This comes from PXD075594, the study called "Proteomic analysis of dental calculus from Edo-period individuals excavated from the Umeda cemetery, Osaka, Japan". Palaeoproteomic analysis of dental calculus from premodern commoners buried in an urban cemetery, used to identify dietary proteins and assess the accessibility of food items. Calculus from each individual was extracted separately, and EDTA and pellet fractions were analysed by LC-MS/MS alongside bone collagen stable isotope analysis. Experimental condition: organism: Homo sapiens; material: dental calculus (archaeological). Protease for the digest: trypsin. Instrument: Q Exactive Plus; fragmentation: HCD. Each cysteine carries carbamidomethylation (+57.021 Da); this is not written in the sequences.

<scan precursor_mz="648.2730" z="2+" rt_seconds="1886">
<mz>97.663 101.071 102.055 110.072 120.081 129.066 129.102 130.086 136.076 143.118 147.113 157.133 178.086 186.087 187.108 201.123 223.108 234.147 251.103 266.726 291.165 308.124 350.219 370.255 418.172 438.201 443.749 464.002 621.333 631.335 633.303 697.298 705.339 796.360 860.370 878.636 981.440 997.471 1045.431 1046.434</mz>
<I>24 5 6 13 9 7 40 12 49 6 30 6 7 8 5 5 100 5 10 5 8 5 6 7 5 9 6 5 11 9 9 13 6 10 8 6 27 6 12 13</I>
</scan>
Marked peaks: 101.071 [internal GA-CO]; 129.066 [internal GA]; 129.102 [y1-H2O]; 130.086 [y1-NH3]; 136.076 [Y immonium]; 147.113 [y1]; 186.087 [internal GGA]; 223.108 [a2]; 234.147 [y2]; 251.103 [b2]; 291.165 [y3]; 308.124 [b3]; 418.172 [b5-H2O]; 438.201 [y4]; 633.303 [y6-CH4SO]; 697.298 [y6]; 796.360 [y7-CH4SO]; 860.370 [y7]; 981.440 [y10-CH4SO]; 1045.431 [y10]; 1046.434 [y10 isotope]
ID: SYGGAYCVM[Oxidation]GSK
Posterior probability: 0.99
Also possible: -
Formula: C54H82N14O19S2 | Calculated monoisotopic mass: 1294.5322 Da | Precursor mass error: -0.6 ppm | Intensity explained: 72% | Cleavages seen: 8 of 11 | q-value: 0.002 | Neutral mass: 1294.531 Da | Order not shown by the fragments: S1-Y2, G4-A5, C7-V8